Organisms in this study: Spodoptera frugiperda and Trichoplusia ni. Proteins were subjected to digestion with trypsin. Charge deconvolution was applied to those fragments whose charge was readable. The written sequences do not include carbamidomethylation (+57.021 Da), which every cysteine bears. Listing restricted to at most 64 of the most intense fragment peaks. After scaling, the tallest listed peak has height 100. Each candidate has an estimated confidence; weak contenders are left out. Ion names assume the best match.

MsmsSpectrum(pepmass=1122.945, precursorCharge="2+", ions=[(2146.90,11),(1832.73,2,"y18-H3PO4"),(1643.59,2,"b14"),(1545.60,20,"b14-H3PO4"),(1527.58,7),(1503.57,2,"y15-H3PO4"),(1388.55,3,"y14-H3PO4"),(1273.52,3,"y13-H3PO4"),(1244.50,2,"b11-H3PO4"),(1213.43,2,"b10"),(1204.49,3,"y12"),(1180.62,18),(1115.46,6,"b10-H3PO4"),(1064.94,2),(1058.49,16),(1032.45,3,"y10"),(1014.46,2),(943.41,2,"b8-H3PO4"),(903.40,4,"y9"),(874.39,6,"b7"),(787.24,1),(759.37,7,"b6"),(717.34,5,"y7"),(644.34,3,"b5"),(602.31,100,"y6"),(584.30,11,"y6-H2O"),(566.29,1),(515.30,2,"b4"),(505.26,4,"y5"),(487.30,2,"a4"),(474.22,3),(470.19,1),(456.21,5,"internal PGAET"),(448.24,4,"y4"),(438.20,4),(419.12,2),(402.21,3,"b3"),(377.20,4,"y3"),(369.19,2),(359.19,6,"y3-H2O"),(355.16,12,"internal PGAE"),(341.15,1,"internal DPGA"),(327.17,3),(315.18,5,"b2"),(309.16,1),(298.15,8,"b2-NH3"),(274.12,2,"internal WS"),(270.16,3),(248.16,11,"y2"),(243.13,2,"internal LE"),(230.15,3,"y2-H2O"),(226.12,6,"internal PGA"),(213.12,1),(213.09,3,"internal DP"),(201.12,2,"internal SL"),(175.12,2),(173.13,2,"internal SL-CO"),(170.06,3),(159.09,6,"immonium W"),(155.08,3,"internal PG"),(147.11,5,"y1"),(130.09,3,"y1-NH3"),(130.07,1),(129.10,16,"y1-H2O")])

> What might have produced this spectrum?
KWSLEDDS[Phospho]GDEGEDPGAETK (secure)

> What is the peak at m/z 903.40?
Assignment for m/z 903.40: y9, i.e. the last 9 residues (GEDPGAETK), charge 1+.

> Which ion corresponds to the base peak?
m/z 602.31 is due to y6, that is, the last 6 residues (PGAETK), charge 1+.

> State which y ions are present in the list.
y1, y2, y3, y4, y5, y6, y7, y9, y10 and y12.

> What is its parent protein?
Probable ATP-dependent RNA helicase DDX46 (LOC118271814, A0A9R0D888, Spodoptera frugiperda), residues 187 to 206; number of other genes with the same peptide: 1.